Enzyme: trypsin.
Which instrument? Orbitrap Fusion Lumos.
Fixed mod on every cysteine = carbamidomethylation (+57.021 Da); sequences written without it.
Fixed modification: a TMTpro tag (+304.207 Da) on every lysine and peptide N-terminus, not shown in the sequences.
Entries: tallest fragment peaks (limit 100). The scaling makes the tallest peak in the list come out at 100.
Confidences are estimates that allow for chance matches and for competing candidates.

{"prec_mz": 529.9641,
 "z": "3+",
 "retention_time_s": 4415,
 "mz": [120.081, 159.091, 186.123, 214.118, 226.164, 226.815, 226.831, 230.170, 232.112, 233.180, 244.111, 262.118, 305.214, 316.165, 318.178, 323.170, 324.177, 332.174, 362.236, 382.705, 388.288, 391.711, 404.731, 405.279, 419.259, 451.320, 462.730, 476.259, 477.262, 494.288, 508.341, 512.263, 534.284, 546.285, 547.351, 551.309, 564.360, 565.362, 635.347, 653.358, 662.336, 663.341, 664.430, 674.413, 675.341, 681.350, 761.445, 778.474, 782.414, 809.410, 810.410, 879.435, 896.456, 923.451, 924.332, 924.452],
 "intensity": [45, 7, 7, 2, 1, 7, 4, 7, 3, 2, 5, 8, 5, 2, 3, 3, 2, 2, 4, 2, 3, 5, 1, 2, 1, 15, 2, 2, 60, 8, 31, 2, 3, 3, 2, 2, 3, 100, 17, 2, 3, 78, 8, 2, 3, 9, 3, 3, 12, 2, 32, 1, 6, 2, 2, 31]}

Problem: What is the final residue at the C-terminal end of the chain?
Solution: Lysine [K].

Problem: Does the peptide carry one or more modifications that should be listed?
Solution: None.

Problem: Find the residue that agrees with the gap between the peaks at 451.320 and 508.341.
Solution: It works out to 57.021, which fits glycine (G) (residue mass 57.021).

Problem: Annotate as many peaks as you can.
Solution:
immonium F 120.081
immonium W 159.091
int(NV-CO) 186.123
int(NV) 214.118
y1++ 226.164
int(FN) 262.118
cleaved tag 305.214
b1 362.236
y1 451.320
b2 477.262
y2 508.341
y3-H2O 547.351
y3 565.362
a3 635.347
b3 663.341
y4 664.430
y5-NH3 761.445
y5 778.474
a4 782.414
b4 810.410
a5 896.456
b5 924.452

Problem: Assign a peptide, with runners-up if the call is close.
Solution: GDWFNVGGK
Assignment confidence: very high

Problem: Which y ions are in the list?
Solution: y1, y2, y3, y4 and y5.